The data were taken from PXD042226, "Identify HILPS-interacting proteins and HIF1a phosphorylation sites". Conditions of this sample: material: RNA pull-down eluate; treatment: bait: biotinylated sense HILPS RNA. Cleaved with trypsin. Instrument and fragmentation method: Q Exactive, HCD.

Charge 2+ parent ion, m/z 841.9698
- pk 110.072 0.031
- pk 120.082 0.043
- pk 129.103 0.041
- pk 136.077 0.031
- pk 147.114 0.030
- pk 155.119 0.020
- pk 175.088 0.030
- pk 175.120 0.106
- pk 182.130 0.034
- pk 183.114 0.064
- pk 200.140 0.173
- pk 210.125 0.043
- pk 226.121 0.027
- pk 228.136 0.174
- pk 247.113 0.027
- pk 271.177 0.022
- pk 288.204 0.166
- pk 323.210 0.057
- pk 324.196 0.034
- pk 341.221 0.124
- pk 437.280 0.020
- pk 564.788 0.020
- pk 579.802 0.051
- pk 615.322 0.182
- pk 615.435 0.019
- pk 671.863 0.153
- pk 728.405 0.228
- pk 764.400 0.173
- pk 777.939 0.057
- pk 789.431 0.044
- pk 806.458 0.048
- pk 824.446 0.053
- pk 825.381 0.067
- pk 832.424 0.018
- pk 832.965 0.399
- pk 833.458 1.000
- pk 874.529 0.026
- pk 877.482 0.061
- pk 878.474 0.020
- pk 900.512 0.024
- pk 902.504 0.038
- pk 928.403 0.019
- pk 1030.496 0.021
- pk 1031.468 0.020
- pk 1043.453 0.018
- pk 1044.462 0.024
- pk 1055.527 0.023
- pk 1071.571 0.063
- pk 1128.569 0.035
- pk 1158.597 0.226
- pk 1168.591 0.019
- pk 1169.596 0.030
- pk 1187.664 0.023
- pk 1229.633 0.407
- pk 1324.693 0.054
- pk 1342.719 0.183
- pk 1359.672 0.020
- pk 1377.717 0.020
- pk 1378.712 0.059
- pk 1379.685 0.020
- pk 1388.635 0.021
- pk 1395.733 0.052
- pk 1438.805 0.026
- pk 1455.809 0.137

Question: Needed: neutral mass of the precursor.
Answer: 1681.925 Da. Working: subtract the proton mass 1.00728 from the m/z, then multiply by 2.

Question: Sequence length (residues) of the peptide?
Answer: The peptide is 14 residues long.

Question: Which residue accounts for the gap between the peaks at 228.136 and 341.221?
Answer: The spacing of 113.085 matches leucine or isoleucine (L/I), whose residue mass is 113.084.

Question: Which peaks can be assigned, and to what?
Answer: y_1 +R (175.120) | y_2 +L (288.204) | y_6 (764.400) | y_7 +L (877.482) | y_8 +H(+57.02) (1071.571) | y_9 +S (1158.597) | y_9(2+) (579.802) | y_10 +A (1229.633) | y_10(2+) (615.322) | y_11 +I (1342.719) | y_11(2+) (671.863) | y_12 +L (1455.809) | y_12(2+) (728.405) | y_13(2+) +V (777.939) | b_2 +QV (228.136) | b_3 +L (341.221) | b_7 (806.458) | b_12 (1395.733) | y_2-NH3 (271.177) | b_2-H2O (210.125) | b_3-H2O (323.210) | b_3-NH3 (324.196) | b_4-NH3 (437.280) | b_7-NH3 (789.431) | b_12-H2O (1377.717) | b_12-NH3 (1378.712) | a_2 (200.140) | prec-H2O(2+) (832.965) | prec-NH3(2+) (833.458) | immonium H (110.072) | immonium Y (136.077)

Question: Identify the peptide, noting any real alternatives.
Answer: QVLIASH(+57.02)LPSYELR
Confidence: 90%

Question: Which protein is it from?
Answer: Acetyl-CoA carboxylase 1 (ACACA, Q13085), residues 1083 to 1096.

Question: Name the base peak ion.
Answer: mz=833.458; ion=prec-NH3(2+); description=the whole peptide after loss of ammonia

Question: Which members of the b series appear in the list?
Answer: b2, b3, b7 and b12.